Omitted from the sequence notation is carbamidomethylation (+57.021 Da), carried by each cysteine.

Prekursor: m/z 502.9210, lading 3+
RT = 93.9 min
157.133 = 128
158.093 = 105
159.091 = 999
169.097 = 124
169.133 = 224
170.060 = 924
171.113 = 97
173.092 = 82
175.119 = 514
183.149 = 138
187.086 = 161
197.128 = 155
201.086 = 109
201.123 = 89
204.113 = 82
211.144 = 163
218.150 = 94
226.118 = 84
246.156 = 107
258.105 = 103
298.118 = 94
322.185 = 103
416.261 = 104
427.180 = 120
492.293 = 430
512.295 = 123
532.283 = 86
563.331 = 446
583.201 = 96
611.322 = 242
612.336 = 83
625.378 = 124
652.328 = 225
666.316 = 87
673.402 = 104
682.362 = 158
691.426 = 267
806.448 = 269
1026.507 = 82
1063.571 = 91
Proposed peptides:
1. WQEAWDKAGIFR - near certain
Modified residues: none
Theoretical neutral mass: 1505.7415 Da
Matched intensity: 50%
Cleavages seen: 7 of 11
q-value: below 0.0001
Protein: Leucine--tRNA ligase (leuS, Q5LMY0)
Neutral mass: 1505.741 Da
Peaks accounted for: 175.119: y1, 322.185: y2, 492.293: y4, 563.331: y5, 691.426: y6, 806.448: y7, 1063.571: y9, 532.283: y9(2+), 158.093: y1-NH3, 652.328: y11-NH3(2+), 298.118: b2-NH3, 171.113: int GI, 173.092: int EA-CO, 201.086: int EA, 159.091: Imm-W

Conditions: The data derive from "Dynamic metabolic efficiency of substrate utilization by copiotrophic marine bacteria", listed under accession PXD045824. Organisms in this study: Alteromonas macleodii and Ruegeria pomeroyi DSS-3. Conditions of this sample: strain: DSS-3; material: cells; medium: glucose + acetate. Proteolytic enzyme: trypsin. For these measurements the instrument was Orbitrap Fusion.